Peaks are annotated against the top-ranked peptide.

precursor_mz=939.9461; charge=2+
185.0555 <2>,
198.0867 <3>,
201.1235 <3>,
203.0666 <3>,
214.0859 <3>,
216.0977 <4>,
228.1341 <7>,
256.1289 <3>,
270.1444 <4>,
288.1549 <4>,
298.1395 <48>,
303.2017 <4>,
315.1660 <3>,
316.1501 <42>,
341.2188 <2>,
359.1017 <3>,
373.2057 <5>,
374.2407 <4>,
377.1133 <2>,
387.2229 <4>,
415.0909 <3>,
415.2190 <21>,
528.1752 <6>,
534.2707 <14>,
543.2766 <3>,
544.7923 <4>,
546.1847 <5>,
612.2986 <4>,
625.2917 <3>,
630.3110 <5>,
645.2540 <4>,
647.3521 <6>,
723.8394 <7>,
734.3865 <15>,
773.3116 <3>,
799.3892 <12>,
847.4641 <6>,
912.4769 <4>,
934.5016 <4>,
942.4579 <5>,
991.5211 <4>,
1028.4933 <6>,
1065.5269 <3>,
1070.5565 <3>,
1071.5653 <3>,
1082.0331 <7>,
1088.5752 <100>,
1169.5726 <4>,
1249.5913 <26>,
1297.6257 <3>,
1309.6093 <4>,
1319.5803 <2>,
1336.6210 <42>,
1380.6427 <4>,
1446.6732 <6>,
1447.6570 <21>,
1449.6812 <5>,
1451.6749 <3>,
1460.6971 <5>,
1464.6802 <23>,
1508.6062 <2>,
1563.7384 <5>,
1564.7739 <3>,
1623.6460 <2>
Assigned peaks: b2-H2O (185.06), internal SL (201.12), b2 (203.07), internal AGV (228.13), a3 (288.15), b3-H2O (298.14), y3 (303.20), b3 (316.15), internal Q[+0.9840]SC[+57.0215]-H2O (359.10), y4 (374.24), internal Q[+0.9840]SC[+57.0215] (377.11), a4 (387.22), b4 (415.22), y5 (534.27), y11²⁺ (544.79), y6 (647.35), y14-H2O²⁺ (723.84), y7 (734.39), b7-H2O (773.31), y8 (847.46), y9 (934.50), y10 (991.52), y11-H2O (1070.56), y11-H2O iso1 (1071.57), y11 (1088.58), y14-H2O (1446.67), y14-NH3 (1447.66), y14 (1464.68), y15 (1563.74)
ID: DSLVQ[+0.9840]SC[+57.0215]PGSLSLC[+57.0215]AGVK, 0.90 or DSLVQSC[+57.0215]PGSLSLC[+57.0215]AGVK picked at isotope +1, 0.10
Mods: deamidation on Q5, carbamidomethylation on C7 and carbamidomethylation on C14
Formula: C77H131N21O29S2
Mass error: -4.6 ppm
Cleavages seen: 12 of 17
Protein: Serine/arginine repetitive matrix protein 2 (SRRM2, Q9UQ35)
Residues: 1023-1040
Protein's organism: Homo sapiens
Precursor neutral mass: 1877.878 Da

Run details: Sample origin: Homo sapiens. Sample conditions: run type: fraction series; material: cell lysate tryptic digest; method: 2D SCX-RP UHPLC-MS/MS, long gradients; fraction: SCX 10 mM salt step. Peptides were produced with trypsin as the protease. MS/MS fragmentation: HCD.